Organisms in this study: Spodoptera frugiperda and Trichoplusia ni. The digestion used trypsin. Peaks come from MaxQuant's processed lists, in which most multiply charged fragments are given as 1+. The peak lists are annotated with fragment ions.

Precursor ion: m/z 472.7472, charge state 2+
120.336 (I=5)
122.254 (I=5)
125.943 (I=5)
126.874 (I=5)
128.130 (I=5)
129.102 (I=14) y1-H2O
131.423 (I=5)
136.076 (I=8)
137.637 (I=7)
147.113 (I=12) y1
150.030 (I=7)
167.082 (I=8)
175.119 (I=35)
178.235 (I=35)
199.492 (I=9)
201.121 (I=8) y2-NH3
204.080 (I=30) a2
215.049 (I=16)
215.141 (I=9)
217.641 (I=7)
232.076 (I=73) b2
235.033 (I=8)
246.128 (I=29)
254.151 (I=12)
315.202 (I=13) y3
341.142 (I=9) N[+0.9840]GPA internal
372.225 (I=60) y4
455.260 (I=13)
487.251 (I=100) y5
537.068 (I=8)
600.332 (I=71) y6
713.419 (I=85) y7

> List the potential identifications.
AC[+57.0215]LLN[+0.9840]GPAK
Confidence: 0.99
Competing matches: none found

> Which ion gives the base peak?
Peak at m/z 487.251, assigned y5: the last 5 residues (NGPAK), charge 1+.